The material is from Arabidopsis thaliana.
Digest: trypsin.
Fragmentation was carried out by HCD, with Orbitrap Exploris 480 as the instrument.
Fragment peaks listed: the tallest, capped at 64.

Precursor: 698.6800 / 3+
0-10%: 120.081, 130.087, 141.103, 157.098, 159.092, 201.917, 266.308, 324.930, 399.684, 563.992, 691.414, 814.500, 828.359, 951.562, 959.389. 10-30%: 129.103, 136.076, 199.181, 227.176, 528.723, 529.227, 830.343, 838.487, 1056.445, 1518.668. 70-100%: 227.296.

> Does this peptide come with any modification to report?
Yes. To be listed: methylthio (MMTS) blocking on C13.

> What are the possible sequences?
* IIVLHDFLSPEEC[Methylthio]EYLK, 0.99

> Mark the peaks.
imm. F at 120.08, y1-H2O+ at 129.10, y1-NH3+ at 130.09, imm. Y at 136.08, a2+ at 199.18, b2+ at 227.18, y8++ at 528.72, y8++ M+1 at 529.23, b6+ at 691.41, y13++ at 828.36, y6+ at 830.34, b7+ at 838.49, b8+ at 951.56, y7+ at 959.39, y8+ at 1056.45, y12+ at 1518.67

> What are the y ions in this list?
y6, y7, y8, y12 and y13.

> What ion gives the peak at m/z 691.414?
Identity of m/z 691.414: b6+ - the first 6 residues (IIVLHD), charge 1+.